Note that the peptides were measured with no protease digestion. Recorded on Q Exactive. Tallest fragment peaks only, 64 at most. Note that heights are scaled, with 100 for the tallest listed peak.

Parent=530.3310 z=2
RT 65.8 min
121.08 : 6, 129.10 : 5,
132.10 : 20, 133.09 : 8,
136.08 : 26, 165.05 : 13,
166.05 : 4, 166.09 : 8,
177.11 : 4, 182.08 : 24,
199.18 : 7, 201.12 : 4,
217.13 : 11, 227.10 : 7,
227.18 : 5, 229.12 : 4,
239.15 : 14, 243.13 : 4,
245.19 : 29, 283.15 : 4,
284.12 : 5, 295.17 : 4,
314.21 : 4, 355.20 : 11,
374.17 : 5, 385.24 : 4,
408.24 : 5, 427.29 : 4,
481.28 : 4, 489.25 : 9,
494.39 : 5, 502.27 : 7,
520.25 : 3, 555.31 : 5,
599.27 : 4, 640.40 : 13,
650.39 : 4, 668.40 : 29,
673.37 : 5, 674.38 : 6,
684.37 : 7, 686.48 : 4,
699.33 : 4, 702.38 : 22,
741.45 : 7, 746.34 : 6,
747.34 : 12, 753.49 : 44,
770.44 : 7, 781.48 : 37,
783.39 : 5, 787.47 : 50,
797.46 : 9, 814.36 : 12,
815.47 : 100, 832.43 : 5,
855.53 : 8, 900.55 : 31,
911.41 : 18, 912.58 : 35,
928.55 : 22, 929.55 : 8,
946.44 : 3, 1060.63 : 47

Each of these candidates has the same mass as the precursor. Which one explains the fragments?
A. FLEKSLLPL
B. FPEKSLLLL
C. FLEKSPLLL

B fits best.

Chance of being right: 0.99
Peak annotations:
132.10 → y1
245.19 → y2
686.48 → y6
912.58 → y8
374.17 → b3
502.27 → b4
702.38 → b6
815.47 → b7
408.24 → b7(2+)
928.55 → b8
227.18 → y2-H2O
684.37 → b6-H2O
797.46 → b7-H2O
217.13 → a2
674.38 → a6
787.47 → a7
900.55 → a8
314.21 → internal SLL
355.20 → internal PEK
427.29 → internal SLLL
555.31 → internal PEKSL
668.40 → internal PEKSLL